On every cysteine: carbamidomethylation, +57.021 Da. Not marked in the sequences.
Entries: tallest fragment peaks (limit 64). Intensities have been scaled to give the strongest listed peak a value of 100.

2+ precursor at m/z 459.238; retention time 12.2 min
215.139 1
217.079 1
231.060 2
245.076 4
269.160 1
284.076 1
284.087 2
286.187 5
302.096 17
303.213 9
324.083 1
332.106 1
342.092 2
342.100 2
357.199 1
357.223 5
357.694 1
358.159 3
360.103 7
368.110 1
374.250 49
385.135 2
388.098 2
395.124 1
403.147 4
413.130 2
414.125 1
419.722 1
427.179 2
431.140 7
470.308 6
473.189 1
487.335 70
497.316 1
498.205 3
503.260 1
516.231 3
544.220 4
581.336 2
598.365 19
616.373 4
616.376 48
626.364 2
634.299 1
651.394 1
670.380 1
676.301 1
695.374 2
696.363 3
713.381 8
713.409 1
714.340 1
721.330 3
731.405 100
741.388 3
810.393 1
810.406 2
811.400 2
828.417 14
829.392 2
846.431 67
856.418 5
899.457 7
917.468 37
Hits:
  ADDELAKR (99%)
Molecular formula: C37H64N12O15
Calculated mass: 916.4614 Da
Cleavages seen: 6 of 7
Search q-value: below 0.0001
Protein match: Trigger factor (tig, B8GX17)
Peak labels:
ion	m/z
internal-DD	231.060
internal-DE	245.076
b3-H2O	284.087
y2-NH3	286.187
b3	302.096
y2	303.213
internal-DDE-H2O	342.092
y6-H2O^2+	357.199
y3-NH3	357.223
y6-NH3^2+	357.694
internal-DEL	358.159
internal-DDE	360.103
y3	374.250
a4	403.147
b4-H2O	413.130
b4	431.140
y4-NH3	470.308
internal-DDEL	473.189
y4	487.335
a5	516.231
b5	544.220
y5-H2O	598.365
y5	616.376
y6	731.405
y7-H2O	828.417
y7-NH3	829.392
y7	846.431
prec	917.468

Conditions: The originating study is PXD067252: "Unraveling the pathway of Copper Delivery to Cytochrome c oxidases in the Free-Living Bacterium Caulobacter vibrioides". Organism of origin: Caulobacter vibrioides NA1000. The sample: strain: NA1000; material: whole cells. Digestion was done with trypsin. Spectra from timsTOF Pro.